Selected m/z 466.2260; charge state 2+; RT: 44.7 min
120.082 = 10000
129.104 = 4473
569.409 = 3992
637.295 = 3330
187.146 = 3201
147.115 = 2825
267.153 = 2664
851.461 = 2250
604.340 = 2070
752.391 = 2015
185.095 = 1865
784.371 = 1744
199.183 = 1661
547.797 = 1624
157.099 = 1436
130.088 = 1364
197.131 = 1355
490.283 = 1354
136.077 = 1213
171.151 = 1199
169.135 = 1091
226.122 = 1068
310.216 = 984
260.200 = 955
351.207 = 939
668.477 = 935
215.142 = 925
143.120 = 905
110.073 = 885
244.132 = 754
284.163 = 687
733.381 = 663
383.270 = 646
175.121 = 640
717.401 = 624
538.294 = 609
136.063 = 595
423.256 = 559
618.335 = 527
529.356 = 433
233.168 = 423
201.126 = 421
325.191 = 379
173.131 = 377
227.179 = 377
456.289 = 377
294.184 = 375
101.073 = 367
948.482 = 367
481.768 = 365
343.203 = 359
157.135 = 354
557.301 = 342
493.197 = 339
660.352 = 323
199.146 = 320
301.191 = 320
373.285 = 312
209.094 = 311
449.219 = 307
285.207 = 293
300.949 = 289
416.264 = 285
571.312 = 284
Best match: FFGNDGFK
Estimated probability: 0.99
Calculated monoisotopic mass: 930.4236 Da
Mass error: +14.9 ppm
Explained intensity: 37%
Bonds covered: 5 of 7
Neutral mass: 930.437 Da
Peak annotations:
m/z 147.115: y1
m/z 294.184: y2
m/z 351.207: y3
m/z 637.295: y6
m/z 784.371: y7
m/z 129.104: y1-H2O
m/z 130.088: y1-NH3
m/z 267.153: a2
m/z 120.082: F immonium

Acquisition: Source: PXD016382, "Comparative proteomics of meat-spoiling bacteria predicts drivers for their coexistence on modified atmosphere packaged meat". The sample: material: bacterial cells; medium: meat simulation medium; time: exponential growth phase. Protease: trypsin. The fragmentation method was HCD, and the measurements were made on Q Exactive HF-X.